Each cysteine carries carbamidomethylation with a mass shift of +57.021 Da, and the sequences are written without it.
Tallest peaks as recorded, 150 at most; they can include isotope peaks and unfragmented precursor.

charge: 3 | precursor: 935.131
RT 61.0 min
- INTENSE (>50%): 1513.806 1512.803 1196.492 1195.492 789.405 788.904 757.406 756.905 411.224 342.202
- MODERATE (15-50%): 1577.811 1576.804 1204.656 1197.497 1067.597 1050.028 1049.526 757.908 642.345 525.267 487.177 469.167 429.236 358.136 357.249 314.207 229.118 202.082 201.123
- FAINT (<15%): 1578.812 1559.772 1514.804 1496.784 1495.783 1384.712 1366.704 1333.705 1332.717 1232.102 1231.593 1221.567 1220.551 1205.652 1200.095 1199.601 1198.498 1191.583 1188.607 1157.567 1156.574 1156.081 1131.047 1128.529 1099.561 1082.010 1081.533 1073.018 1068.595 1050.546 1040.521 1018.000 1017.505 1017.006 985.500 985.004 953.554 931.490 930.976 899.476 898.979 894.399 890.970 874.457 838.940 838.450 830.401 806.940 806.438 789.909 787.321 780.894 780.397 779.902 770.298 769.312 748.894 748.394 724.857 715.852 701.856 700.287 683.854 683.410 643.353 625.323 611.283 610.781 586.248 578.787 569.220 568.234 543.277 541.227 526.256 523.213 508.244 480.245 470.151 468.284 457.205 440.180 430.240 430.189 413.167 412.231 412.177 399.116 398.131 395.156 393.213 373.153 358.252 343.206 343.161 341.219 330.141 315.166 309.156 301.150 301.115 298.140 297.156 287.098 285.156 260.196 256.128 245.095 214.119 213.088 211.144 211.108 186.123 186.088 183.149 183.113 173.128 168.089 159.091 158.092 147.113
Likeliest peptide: (+27.99)-SLLSNVEGDNAVPM(+15.99)QHNNRPTQPLK
Assignment confidence: probable
Chemical formula: C117H191N37O41S
Theoretical neutral mass: 2802.3719 Da
Intensity explained: 69%
Bonds covered: 17 of 24
From protein: Carbonic anhydrase 1 (CA1, P00915)
Position in protein: 229-253
Precursor neutral mass: 2802.371 Da
Residues the ladder does not order: S1-L2, G8-D9, N10-A11, P13-M14, N18-R19, P20-Q22
Matched peaks: y1 = 147.11 | internal-NA-28 = 158.09 | internal-PL-28 = 183.15 | internal-NA = 186.09 | internal-NV-28 = 186.12 | a2 = 201.12 | internal-SN = 202.08 | b2-18 = 211.11 | internal-PL = 211.14 | internal-NV = 214.12 | b2 = 229.12 | internal-PM(+15.99) = 245.10 | y2 = 260.20 | internal-NAV = 285.16 | internal-GDN = 287.10 | internal-LSN-18 = 297.16 | internal-DNA = 301.12 | internal-SNV = 301.15 | a3 = 314.21 | internal-LSN = 315.17 | b3 = 342.20 | internal-NVE = 343.16 | b3 iso1 = 343.21 | y3 = 357.25 | internal-GDNA = 358.14 | y3 iso1 = 358.25 | internal-PM(+15.99)Q = 373.15 | b4-18 = 411.22 | b4 = 429.24 | b4 iso1 = 430.24 | y4-17 = 468.28 | b5-18 = 525.27 | b5-17 = 526.26 | b5 = 543.28 | b6-17 = 625.32 | b6 = 642.35 | b6 iso1 = 643.35 | y6 = 683.41 | y13-64^2+ = 756.91 | y13-64^2+ iso1 = 757.41 | y13-64^2+ iso2 = 757.91 | y13-18^2+ = 779.90 | y13-17^2+ = 780.40 | y13-17^2+ iso1 = 780.89 | y13^2+ = 788.90 | y13^2+ iso1 = 789.41 | y13^2+ iso2 = 789.91 | y14-64^2+ = 806.44 | y14-64^2+ iso1 = 806.94 | y14^2+ = 838.45 | y16-64^2+ = 898.98 | y16-64^2+ iso1 = 899.48 | y16^2+ = 930.98 | y8 = 953.55 | y18-64^2+ = 985.00 | y18-64^2+ iso1 = 985.50 | y18^2+ = 1017.01 | y18^2+ iso1 = 1017.51 | y18^2+ iso2 = 1018.00 | y19-64^2+ = 1049.53 | y19-64^2+ iso1 = 1050.03 | y9 = 1067.60 | y9 iso1 = 1068.60 | y19-17^2+ = 1073.02 | y19^2+ = 1081.53 | b11 = 1128.53 | y20^2+ = 1131.05 | y22-64^2+ = 1199.60 | y22-64^2+ iso1 = 1200.10 | y10 = 1204.66 | y10 iso1 = 1205.65 | y22^2+ = 1231.59 | y22^2+ iso1 = 1232.10 | y11 = 1332.72 | y13-64 = 1512.80 | y13-64 iso1 = 1513.81 | y13-64 iso2 = 1514.80 | y13-17 = 1559.77 | y13 = 1576.80 | y13 iso1 = 1577.81 | y13 iso2 = 1578.81

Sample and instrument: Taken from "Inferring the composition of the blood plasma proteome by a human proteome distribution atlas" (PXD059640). The sample comes from Homo sapiens. For digestion, trypsin was used. Run on Q Exactive, fragmented with HCD.